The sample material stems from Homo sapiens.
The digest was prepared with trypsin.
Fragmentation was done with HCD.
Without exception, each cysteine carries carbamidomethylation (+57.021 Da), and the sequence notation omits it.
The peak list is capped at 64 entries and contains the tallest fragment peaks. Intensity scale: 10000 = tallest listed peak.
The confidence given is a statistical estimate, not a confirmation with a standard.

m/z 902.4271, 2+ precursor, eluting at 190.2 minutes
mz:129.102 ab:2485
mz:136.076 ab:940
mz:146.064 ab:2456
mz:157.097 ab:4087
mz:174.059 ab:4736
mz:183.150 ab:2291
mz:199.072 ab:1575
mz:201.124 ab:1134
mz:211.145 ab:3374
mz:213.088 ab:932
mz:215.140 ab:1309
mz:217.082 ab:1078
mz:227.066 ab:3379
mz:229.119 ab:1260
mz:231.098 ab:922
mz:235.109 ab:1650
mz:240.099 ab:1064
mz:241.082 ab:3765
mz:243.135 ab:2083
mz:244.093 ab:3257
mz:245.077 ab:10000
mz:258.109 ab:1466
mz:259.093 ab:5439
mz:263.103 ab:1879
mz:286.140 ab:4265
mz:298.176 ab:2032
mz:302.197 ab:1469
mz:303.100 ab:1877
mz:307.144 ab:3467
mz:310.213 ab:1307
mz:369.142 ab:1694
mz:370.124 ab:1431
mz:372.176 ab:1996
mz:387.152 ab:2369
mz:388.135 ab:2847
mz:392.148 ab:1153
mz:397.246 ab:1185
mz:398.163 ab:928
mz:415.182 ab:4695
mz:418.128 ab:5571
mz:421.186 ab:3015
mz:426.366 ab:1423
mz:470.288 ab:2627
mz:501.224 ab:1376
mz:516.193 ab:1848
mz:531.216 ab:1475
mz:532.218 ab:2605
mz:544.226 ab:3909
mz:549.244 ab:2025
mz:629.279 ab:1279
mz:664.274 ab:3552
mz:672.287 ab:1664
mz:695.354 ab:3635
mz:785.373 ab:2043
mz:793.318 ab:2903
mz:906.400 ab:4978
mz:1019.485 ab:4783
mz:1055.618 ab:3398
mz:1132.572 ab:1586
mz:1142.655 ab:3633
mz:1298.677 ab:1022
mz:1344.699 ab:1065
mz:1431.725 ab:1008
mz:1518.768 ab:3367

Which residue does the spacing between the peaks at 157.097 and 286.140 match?
Peak-to-peak difference 129.043; matches glutamate (E), residue mass 129.043.

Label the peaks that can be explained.
129.102 a1
157.097 b1
286.140 b2
307.144 y2
369.142 EEQ-H2O internal
370.124 EEE-H2O internal
387.152 EEQ internal
388.135 EEE internal
415.182 b3
421.186 y3
516.193 EEEQ internal
532.218 y4-NH3
544.226 b4
549.244 y4
664.274 y5
672.287 b5
785.373 b6
793.318 y6
906.400 y7
1019.485 y8
1132.572 y9

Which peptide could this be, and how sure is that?
1. (carb)-LEEEQIILEDQNCK, 99%

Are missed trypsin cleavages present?
Missed sites: 0.

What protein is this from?
Myosin-9 (MYH9, P35579), residues 976 to 989.

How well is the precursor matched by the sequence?
Taking 902.4251 as the calculated m/z, the error equals +2.2 ppm.

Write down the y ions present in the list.
y2, y3, y4, y5, y6, y7, y8 and y9.